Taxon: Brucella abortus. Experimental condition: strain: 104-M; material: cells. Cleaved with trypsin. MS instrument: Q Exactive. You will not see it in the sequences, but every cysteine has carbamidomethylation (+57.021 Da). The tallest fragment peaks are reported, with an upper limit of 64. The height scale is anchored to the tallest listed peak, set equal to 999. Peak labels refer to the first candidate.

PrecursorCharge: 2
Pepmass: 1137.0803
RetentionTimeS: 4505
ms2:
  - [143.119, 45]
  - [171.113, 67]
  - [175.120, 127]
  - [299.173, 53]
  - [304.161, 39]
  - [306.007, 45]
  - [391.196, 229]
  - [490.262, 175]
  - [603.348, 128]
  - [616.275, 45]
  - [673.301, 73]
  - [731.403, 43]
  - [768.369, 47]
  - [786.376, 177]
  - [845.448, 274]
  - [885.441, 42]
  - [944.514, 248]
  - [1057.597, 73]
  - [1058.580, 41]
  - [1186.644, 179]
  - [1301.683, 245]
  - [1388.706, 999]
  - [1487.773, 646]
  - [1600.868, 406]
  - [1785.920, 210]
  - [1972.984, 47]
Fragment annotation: 175.120 [y1 +R]; 304.161 [y2 +E]; 391.196 [y3 +S]; 490.262 [y4 +V]; 603.348 [y5 +I]; 731.403 [y6 +Q]; 845.448 [y7 +N]; 944.514 [y8 +V]; 1057.597 [y9 +I]; 1186.644 [y10 +E]; 1301.683 [y11 +D]; 1388.706 [y12 +S]; 1487.773 [y13 +V]; 1600.868 [y14 +L]; 1785.920 [y16 +GQ]; 171.113 [b2 +AV]; 673.301 [b7]; 786.376 [b8 +L]; 885.441 [b9 +V]; 768.369 [b8-18]; 143.119 [a2]; 299.173 [internal GQL]
Proposed peptide: AVMDAGQLVSDEIVNQIVSER
Assignment confidence: 0.99
Mods: none; Chemical formula: C95H161N27O35S; Calculated monoisotopic mass: 2272.1369 Da; Matched intensity: 96%; Bond coverage: 16 of 20; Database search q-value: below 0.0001; Species: Brucella abortus; Neutral mass: 2272.146 Da